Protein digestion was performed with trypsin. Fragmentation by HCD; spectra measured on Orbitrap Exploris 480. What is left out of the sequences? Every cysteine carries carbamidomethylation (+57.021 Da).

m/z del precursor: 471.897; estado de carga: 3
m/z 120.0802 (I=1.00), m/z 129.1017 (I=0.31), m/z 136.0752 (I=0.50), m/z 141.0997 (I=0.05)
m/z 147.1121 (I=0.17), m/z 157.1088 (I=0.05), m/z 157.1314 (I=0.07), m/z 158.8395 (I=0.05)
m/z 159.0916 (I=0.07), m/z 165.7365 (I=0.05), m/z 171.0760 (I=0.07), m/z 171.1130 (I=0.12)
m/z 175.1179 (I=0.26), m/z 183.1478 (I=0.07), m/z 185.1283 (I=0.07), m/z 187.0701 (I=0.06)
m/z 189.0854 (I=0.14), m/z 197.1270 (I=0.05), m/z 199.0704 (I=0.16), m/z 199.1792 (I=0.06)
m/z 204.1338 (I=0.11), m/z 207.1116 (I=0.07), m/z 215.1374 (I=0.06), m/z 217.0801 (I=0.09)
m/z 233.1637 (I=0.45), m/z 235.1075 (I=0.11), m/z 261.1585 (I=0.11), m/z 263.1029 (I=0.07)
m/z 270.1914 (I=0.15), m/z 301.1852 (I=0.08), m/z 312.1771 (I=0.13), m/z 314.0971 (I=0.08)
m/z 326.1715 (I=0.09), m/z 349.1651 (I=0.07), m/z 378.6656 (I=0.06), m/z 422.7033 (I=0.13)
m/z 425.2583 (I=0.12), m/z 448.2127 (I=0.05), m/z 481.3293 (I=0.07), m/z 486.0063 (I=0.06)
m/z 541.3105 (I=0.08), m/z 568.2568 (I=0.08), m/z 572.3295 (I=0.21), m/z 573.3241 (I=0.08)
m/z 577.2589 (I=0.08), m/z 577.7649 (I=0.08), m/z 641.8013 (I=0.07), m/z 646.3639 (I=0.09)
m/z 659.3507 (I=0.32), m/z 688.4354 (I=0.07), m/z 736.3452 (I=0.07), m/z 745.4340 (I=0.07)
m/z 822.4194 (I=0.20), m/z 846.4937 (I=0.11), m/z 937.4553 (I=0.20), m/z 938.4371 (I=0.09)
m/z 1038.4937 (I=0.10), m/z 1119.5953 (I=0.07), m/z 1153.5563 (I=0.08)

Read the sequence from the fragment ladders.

The uncharged mass of the precursor at m/z 471.897 (3+) is 1412.669 Da.

y series, read from the C-terminus, beginning at water plus a proton (19.018):
y1 175.1179: +156.1001 = R
y2 312.1771: +137.0592 = H
y3 425.2583: +113.0812 = L/I
y4 572.3295: +147.0712 = F
y5 659.3507: +87.0212 = S
y6 822.4194: +163.0687 = Y
y7 937.4553: +115.0359 = D
y8 1038.4937: +101.0384 = T
The gap from the last y ion to the whole peptide (MH+) is 375.18, which corresponds to residues not identified by this step

Putting the steps together: [gap 375.18]TDYSFLHR. This is not a full sequence. L = Leu or Ile.

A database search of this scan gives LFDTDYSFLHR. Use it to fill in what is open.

375.18 Da is LFD, whose residues add up to 375.179.
Calculated mass 1412.672 Da; observed 1412.669 Da.

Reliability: 99%
Labelled peaks: {"120.0802": "immonium F", "136.0752": "immonium Y", "157.1088": "y1-H2O", "175.1179": "y1", "189.0854": "internal DT-CO", "199.0704": "internal DT-H2O", "207.1116": "internal SF-CO", "217.0801": "internal DT", "233.1637": "a2", "235.1075": "internal SF", "261.1585": "b2", "263.1029": "internal FD", "312.1771": "y2", "425.2583": "y3", "568.2568": "y9-H2O^2", "572.3295": "y4", "577.2589": "y9^2", "577.7649": "y9^2 13C", "641.8013": "y10-H2O^2", "659.3507": "y5", "822.4194": "y6", "937.4553": "y7", "1038.4937": "y8"}